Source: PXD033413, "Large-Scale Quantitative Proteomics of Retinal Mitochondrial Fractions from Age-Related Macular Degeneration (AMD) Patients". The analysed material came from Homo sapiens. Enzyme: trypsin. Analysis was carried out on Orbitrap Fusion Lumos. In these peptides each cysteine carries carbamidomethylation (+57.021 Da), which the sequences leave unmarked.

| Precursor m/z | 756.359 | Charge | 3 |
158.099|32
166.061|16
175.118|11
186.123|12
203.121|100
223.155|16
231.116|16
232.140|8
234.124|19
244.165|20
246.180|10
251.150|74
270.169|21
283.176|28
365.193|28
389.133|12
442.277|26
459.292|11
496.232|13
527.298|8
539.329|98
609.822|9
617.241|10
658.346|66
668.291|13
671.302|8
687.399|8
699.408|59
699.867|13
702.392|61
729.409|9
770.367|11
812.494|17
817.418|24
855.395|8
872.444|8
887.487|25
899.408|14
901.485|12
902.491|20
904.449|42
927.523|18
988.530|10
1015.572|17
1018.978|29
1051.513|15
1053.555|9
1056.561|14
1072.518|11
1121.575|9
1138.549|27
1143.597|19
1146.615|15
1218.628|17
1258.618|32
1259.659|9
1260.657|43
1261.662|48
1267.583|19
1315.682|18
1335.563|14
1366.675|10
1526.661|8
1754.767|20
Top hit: MVPGKPMCVESFSDYPPLGR (prob. 99%)
Molecular formula: C100H155N25O29S3; Monoisotopic mass: 2266.0585 Da; Explained intensity: 40%; Measured neutral mass: 2266.055 Da; Residues whose order the peaks leave open: M1-V2, P3-K5, P6-C8, P17-L18
Identified fragments: 175.118 y1; 203.121 a2; 231.116 b2; 232.140 y2; 270.169 y5++; 283.176 int PGK; 389.133 int PMC; 442.277 y4; 539.329 y5; 617.241 int PMCVE; 671.302 int PGKPMC; 702.392 y6; 817.418 y7; 904.449 y8; 1018.978 y18++; 1051.513 y9; 1138.549 y10; 1267.583 y11; 1366.675 y12; 1754.767 y15